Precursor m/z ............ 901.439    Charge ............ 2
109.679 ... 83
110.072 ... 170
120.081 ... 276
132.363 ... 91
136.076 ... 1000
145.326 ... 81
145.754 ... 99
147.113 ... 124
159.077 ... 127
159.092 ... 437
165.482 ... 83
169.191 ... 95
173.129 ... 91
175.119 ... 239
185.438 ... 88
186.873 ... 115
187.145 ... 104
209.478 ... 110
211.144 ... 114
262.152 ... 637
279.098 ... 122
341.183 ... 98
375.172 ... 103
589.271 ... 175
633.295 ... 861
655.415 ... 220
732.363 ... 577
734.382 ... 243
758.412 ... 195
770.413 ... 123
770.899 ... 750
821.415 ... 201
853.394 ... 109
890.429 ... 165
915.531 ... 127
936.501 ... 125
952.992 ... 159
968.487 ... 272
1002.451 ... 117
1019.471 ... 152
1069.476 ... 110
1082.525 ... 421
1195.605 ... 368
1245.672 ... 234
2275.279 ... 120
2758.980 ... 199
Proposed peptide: YDLNTLNFSPSVFER
Estimated confidence: secure
Also possible: n/a
PTMs: none; Molecular formula: C82H120N20O26; Theoretical neutral mass: 1800.8683 Da; Explained intensity: 30%; Bond coverage: 7 of 14; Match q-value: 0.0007; Protein's organism: Trypanosoma brucei; Measured neutral mass: 1800.863 Da
Ion assignments:
120.081 F immonium
136.076 Y immonium
175.119 y1
279.098 b2
734.382 y6
821.415 y7
968.487 y8
1082.525 y9
1195.605 y10

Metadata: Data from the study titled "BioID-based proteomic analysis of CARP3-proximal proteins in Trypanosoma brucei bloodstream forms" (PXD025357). Derived from Trypanosoma brucei. The sample: material: cells; time: bloodstream form. Cleaved with trypsin. Instrument: Q Exactive. Charge deconvolution was applied to those fragments whose charge was readable.